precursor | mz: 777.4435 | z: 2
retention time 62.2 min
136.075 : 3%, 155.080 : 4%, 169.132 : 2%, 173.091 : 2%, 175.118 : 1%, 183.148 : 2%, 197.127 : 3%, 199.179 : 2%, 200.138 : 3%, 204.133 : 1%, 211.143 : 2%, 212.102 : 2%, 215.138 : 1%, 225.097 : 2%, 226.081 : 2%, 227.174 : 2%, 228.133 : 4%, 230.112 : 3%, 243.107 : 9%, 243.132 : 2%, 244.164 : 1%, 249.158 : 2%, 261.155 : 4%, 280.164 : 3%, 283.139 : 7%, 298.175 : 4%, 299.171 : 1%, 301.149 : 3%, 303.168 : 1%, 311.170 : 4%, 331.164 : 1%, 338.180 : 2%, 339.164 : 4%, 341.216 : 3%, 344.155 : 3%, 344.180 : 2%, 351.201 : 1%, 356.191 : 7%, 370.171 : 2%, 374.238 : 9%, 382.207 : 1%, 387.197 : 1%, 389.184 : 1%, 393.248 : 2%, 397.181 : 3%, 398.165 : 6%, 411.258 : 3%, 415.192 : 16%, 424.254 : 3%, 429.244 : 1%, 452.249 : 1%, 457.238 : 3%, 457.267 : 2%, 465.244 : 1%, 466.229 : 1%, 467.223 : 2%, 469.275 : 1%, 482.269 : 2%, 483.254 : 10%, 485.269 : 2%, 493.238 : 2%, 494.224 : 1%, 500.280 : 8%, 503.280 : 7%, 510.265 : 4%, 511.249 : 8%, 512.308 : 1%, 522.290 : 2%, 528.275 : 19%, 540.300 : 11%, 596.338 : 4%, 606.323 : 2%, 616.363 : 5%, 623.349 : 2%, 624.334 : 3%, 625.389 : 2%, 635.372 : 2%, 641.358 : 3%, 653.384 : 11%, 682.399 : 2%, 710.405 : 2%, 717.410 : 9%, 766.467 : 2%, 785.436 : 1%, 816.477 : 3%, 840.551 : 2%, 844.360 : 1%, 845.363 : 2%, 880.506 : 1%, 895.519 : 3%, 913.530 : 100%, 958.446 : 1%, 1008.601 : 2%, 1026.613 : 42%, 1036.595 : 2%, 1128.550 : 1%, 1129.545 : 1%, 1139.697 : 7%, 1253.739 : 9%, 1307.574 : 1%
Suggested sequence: ATQNIIPVTLELGGK
Posterior probability: 0.99
Other candidates: n/a
Mods: none; Elemental formula: C69H120N18O22; Calculated monoisotopic mass: 1552.8825 Da; Error: -6.4 ppm; Share of listed intensity explained: 81%; Cleavages seen: 12 of 14; Residues the ladder does not order: A1-T2, G14-K15
Assigned peaks: b2-H2O = 155.080, int PV-CO = 169.132, b2 = 173.091, int IP-CO = 183.148, int PV = 197.127, int II-CO = 199.179, int NI-CO = 200.138, y2 = 204.133, int IP = 211.143, int TQ-H2O = 212.102, int TL = 215.138, int II = 227.174, int NI = 228.133, int TQ = 230.112, int QN = 243.107, int LE = 243.132, y3 = 261.155, int PVT-H2O = 280.164, b3-H2O = 283.139, int PVT = 298.175, b3 = 301.149, int NII = 341.216, int TQN = 344.155, int TLE = 344.180, int QNI = 356.191, y4 = 374.238, a4 = 387.197, b4-H2O = 397.181, b4-NH3 = 398.165, int IPVT = 411.258, b4 = 415.192, int TQNI = 457.238, y9++ = 457.267, int QNII = 469.275, y5-H2O = 485.269, a5 = 500.280, y5 = 503.280, b5-H2O = 510.265, b5-NH3 = 511.249, b5 = 528.275, int PVTLE = 540.300, y6 = 616.363, b6-H2O = 623.349, b6-NH3 = 624.334, b6 = 641.358, int PVTLEL = 653.384, y13-H2O++ = 682.399, y7 = 717.410, y8 = 816.477, y9-H2O = 895.519, y9 = 913.530, y10-H2O = 1008.601, y10 = 1026.613, y11 = 1139.697, y12 = 1253.739

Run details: Peptides were generated by digestion with trypsin. MS2 spectra: HCD, acquired on Orbitrap Fusion Lumos.